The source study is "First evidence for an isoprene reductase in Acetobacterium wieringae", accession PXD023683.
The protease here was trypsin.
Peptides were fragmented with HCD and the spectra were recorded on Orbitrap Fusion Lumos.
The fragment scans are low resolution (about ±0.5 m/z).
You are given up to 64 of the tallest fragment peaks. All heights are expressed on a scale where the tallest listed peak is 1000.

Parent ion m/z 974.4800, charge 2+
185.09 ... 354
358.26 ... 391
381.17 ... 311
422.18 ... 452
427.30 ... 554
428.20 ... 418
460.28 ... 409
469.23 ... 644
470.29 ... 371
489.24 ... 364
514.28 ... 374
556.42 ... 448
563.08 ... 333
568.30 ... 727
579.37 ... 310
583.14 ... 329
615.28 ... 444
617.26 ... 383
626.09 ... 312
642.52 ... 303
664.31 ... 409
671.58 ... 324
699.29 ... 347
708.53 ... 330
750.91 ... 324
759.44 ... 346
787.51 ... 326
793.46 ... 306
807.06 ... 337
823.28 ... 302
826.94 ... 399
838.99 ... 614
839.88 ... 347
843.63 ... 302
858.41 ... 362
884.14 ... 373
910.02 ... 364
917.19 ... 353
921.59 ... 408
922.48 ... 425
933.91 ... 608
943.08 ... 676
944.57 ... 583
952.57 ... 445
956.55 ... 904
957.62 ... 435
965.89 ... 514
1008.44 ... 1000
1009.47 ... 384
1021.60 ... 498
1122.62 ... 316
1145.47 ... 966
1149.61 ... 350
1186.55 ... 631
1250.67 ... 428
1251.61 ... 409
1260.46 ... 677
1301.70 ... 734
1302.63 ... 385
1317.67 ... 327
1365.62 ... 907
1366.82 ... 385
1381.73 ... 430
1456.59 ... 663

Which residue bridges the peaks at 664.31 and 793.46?
Peak-to-peak difference 129.15; matches glutamate (E), residue mass 129.04.

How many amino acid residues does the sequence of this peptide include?
Peptide length = 18 residues.

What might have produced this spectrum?
ALSPTIDEISQELEAGM(+15.99)K
Est. probability: 99%
Lower-ranked matches: none

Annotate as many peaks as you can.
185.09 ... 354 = b2+
358.26 ... 391 = ?
381.17 ... 311 = ?
422.18 ... 452 = y4+
427.30 ... 554 = ?
428.20 ... 418 = ?
460.28 ... 409 = ?
469.23 ... 644 = ?
470.29 ... 371 = ?
489.24 ... 364 = ?
514.28 ... 374 = ?
556.42 ... 448 = ?
563.08 ... 333 = ?
568.30 ... 727 = ?
579.37 ... 310 = ?
583.14 ... 329 = b6+
615.28 ... 444 = ?
617.26 ... 383 = ?
626.09 ... 312 = y11++
642.52 ... 303 = ?
664.31 ... 409 = y6+
671.58 ... 324 = ?
699.29 ... 347 = ?
708.53 ... 330 = ?
750.91 ... 324 = ?
759.44 ... 346 = ?
787.51 ... 326 = ?
793.46 ... 306 = y7+
807.06 ... 337 = ?
823.28 ... 302 = ?
826.94 ... 399 = ?
838.99 ... 614 = y15++
839.88 ... 347 = ?
843.63 ... 302 = ?
858.41 ... 362 = ?
884.14 ... 373 = ?
910.02 ... 364 = ?
917.19 ... 353 = ?
921.59 ... 408 = y8+
922.48 ... 425 = ?
933.91 ... 608 = ?
943.08 ... 676 = ?
944.57 ... 583 = ?
952.57 ... 445 = ?
956.55 ... 904 = ?
957.62 ... 435 = ?
965.89 ... 514 = precursor-H2O++
1008.44 ... 1000 = y9+
1009.47 ... 384 = y9+ isotope
1021.60 ... 498 = ?
1122.62 ... 316 = ?
1145.47 ... 966 = ?
1149.61 ... 350 = ?
1186.55 ... 631 = ?
1250.67 ... 428 = y11+
1251.61 ... 409 = y11+ isotope
1260.46 ... 677 = ?
1301.70 ... 734 = ?
1302.63 ... 385 = ?
1317.67 ... 327 = ?
1365.62 ... 907 = y12+
1366.82 ... 385 = y12+ isotope
1381.73 ... 430 = ?
1456.59 ... 663 = ?

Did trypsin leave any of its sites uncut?
No missed cleavages.